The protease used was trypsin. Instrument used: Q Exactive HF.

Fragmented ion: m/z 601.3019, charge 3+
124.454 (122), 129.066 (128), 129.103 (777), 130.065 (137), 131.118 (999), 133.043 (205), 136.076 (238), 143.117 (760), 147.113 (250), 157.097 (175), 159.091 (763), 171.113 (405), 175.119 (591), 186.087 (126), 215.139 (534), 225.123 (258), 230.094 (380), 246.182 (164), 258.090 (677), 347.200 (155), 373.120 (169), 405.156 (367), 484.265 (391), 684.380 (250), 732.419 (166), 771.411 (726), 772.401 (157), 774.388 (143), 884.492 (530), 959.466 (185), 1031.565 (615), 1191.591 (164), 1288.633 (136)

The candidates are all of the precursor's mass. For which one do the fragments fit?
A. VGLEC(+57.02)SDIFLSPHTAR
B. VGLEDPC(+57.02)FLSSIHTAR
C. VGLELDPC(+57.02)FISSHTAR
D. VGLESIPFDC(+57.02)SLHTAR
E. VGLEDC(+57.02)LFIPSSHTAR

Final answer: B, VGLEDPC(+57.02)FLSSIHTAR. For the b and y ions, the match counts are 4 for A, 10 for B, 5 for C, 5 for D and 5 for E.

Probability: 99%
Annotated peaks:
m/z 129.103: a2
m/z 133.043: C(cam) immonium
m/z 157.097: b2
m/z 175.119: y1
m/z 347.200: y3
m/z 373.120: DPC(+57.02) internal
m/z 405.156: PC(+57.02)F internal
m/z 484.265: y4
m/z 684.380: y6
m/z 771.411: y7
m/z 884.492: y8
m/z 1031.565: y9
m/z 1191.591: y10
m/z 1288.633: y11